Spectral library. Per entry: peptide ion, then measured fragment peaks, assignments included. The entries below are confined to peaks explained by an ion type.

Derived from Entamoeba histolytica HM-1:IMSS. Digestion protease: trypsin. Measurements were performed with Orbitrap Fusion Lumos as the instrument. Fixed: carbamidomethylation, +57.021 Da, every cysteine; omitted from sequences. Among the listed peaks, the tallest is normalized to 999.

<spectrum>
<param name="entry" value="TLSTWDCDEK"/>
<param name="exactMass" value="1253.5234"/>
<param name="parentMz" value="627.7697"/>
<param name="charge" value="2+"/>
<mass>133.0431 147.1128 159.0916 161.0919 171.0763 173.1282 187.1441 189.0870 201.1233 215.1391 258.1449 276.0655 276.1553 284.1610 302.1131 302.1712 385.2091 391.0928 391.1816 405.1079 418.1505 490.1940 520.1349 533.2014 551.2128 577.1713 666.2390 852.3190 953.3656 1022.3889 1040.3976 1153.4778</mass>
<rel_int>12 66 64 21 24 20 999 24 31 215 49 19 58 21 26 31 12 18 33 21 15 20 18 11 116 18 158 144 113 29 440 10</rel_int>
<assignment>"imm(C(cam))" "y1" "imm(W)" "int. ST-CO" "int. ST-H2O" "int. LS-CO" "a2" "int. ST" "int. LS" "b2" "y2-H2O" "int. DC" "y2" "b3-H2O" "int. WD" "b3" "b4-H2O" "int. DCD" "y3" "int. CDE" "y6-NH3^2" "int. STWD" "int. DCDE" "y4-H2O" "y4" "int. WDCD" "y5" "y6" "y7" "y8-H2O" "y8" "y9"</assignment>
</spectrum>
Confidence: 99%

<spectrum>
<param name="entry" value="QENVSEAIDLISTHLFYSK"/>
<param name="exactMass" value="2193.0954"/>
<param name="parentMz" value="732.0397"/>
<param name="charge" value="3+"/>
<mass>230.1134 234.1444 241.0819 258.1086 288.1197 355.1252 397.2089 439.2295 448.2405 544.2766 740.3206 754.4134 794.4221 968.4301 1095.5815 1323.6893</mass>
<rel_int>310 390 391 387 553 766 322 335 999 252 357 297 256 301 458 768</rel_int>
<assignment>"a2" "y2" "b2-NH3" "b2" "int. SEA" "b3-NH3" "y3" "y7-H2O^2" "y7^2" "y4" "b7-H2O" "y13^2" "y6" "b9-H2O" "y9" "y11"</assignment>
</spectrum>
Confidence: 99%

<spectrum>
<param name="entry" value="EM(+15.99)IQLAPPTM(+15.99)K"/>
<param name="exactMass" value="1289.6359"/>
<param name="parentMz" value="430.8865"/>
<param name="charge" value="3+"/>
<mass>147.1129 259.0750 263.1558 277.0850 294.1486 295.1543 372.1588 389.1861 390.1669 428.2507 474.2379 492.2489 500.2178 518.2279 525.3032 571.2914 589.3014 613.3011 631.3121</mass>
<rel_int>377 253 140 255 142 389 235 204 202 302 84 354 252 489 767 78 999 106 240</rel_int>
<assignment>"y1" "b2-H2O" "y5-CH4SO^2" "b2" "y2" "y5^2" "b3-H2O" "int. M(+15.99)IQ" "b3" "y4-CH4SO" "y4-H2O" "y4" "b4-H2O" "b4" "y5-CH4SO" "y5-H2O" "y5" "b5-H2O" "b5"</assignment>
</spectrum>
Confidence: 99%

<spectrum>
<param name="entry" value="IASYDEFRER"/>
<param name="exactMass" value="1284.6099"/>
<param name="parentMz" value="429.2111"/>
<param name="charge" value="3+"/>
<mass>136.0757 157.1335 159.0761 175.1188 185.1285 223.1078 244.1654 245.0772 251.1024 279.0975 304.1691 359.6842 360.1804 366.1297 368.6905 417.6928 426.2046 443.2363 499.2200 499.7248 507.7355 542.2451 542.7429 551.2512 577.7651 586.7697 590.3042 607.3309 719.3458 834.3738 851.3970 997.4386 1084.4662</mass>
<rel_int>188 258 49 175 113 232 75 17 53 28 127 38 30 35 283 21 77 31 15 16 102 19 27 871 156 999 67 21 90 151 31 39 21</rel_int>
<assignment>"imm(Y)" "a2" "int. AS" "y1" "b2" "int. SY-CO" "a3" "int. DE" "int. SY" "int. YD" "y4^2" "y5-H2O^2" "y5-NH3^2" "int. SYD" "y5^2" "y6-NH3^2" "y6^2" "y3-NH3" "y7-NH3^2" "y7-NH3^2 isotope" "y7^2" "y8-H2O^2" "y8-NH3^2" "y8^2" "y9-H2O^2" "y9^2" "y4-NH3" "y4" "y5-NH3" "y6-NH3" "y6" "y7-NH3" "y8-NH3"</assignment>
</spectrum>
Confidence: 99%